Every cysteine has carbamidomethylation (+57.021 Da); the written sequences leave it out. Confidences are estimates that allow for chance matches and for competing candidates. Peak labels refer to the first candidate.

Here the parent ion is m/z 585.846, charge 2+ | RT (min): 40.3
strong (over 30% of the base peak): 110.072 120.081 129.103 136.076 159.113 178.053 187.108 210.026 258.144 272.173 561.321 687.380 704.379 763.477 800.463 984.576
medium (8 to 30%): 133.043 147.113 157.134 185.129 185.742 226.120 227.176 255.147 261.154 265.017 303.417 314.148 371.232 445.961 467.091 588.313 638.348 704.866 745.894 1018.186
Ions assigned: 258.144 is b3, 687.380 is y6, 159.113 is a2, 187.108 is b2, 129.103 is y1-H2O, 984.576 is y9, 800.463 is y7, 371.232 is b4, 157.134 is int AL-CO, 185.129 is int AL, 314.148 is int GQQ, 147.113 is y1, 261.154 is y2, 227.176 is int LI
Sequence: SVALIGQQINK [0.99]
Formula: C51H91N15O16
Theoretical neutral mass: 1169.6768 Da
Measured neutral mass: 1169.677 Da
Order not shown by the fragments: S1-V2, G6-I9

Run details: Cleaved with trypsin. Spectra were acquired by HCD fragmentation; the instrument was Q Exactive.